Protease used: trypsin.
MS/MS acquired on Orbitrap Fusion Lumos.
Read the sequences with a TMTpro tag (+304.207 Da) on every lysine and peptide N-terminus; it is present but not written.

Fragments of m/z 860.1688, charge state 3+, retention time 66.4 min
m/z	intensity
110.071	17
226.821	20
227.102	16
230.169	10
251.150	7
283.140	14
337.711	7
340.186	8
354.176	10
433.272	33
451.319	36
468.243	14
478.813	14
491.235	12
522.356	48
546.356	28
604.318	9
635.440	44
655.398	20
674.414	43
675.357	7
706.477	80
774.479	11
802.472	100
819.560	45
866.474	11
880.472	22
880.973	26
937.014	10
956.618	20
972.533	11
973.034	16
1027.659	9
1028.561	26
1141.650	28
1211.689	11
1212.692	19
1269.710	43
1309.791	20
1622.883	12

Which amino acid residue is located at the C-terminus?
Lysine, K.

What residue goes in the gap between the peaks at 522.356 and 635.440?
The gap equals 113.084 and corresponds to leucine or isoleucine (L/I), which has a residue mass of 113.084.

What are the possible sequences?
1. QLQQPEIQPNAAHLALAK [secure]

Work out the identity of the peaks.
110.071 imm. H
227.102 PE internal
251.150 HL internal
283.140 PNA internal
340.186 PEI internal
354.176 QQP internal
433.272 b1
451.319 y1
468.243 QPEI internal
478.813 y6(2+)
491.235 PNAAH internal
522.356 y2
546.356 b2
604.318 PNAAHL internal
635.440 y3
655.398 y10(2+)
674.414 b3
706.477 y4
774.479 a4
802.472 b4
819.560 y5
880.472 b13(2+)
880.973 b13(2+) iso1
937.014 b14(2+)
956.618 y6
972.533 b15(2+)
973.034 b15(2+) iso1
1027.659 y7
1028.561 b6
1141.650 b7
1269.710 b8
1309.791 y10
1622.883 b12

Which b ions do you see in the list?
b1, b2, b3, b4, b6, b7, b8, b12, b13, b14 and b15.

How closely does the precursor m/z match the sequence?
By calculation the m/z is 860.1702, which means an error of -1.6 ppm.

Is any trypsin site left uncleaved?
Zero missed sites.